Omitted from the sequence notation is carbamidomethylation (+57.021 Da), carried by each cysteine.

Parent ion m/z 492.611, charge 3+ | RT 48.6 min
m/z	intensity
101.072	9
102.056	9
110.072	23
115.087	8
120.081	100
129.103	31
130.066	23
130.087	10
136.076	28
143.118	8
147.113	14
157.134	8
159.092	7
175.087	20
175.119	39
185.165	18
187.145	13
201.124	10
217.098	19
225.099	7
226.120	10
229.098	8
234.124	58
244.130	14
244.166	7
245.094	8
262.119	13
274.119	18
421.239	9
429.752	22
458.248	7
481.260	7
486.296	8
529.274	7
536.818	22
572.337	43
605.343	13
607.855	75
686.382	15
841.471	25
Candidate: NFAATIPRPFSVR
Estimated probability: 99%
Next best: none found
PTMs: none
Chemical formula: C68H106N20O17
Intensity explained: 58%
Cleavages seen: 7 of 12
From protein: Phenylalanine-4-hydroxylase (PAH, P00439)
Peak labels:
m/z 120.081: immonium F
m/z 607.855: y11^2
m/z 234.124: a2
m/z 572.337: y10^2
m/z 175.119: y1
m/z 841.471: y7-17
m/z 429.752: y7^2
m/z 536.818: y9^2
m/z 244.130: internal AAT
m/z 262.119: b2
m/z 605.343: y5
m/z 226.120: internal AAT-18
m/z 421.239: y7-17^2
m/z 486.296: y8^2
m/z 245.094: b2-17

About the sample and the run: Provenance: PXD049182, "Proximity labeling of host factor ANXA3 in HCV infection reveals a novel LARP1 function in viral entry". Sample details: organism: Homo sapiens; hepatitis C virus; strain: Huh7.5; material: cell lysate streptavidin pull-down; extract: biotinylated proteins, streptavidin enrichment, in-gel trypsin digest. The sample was digested using trypsin. Spectra were acquired by HCD fragmentation; the instrument was Q Exactive.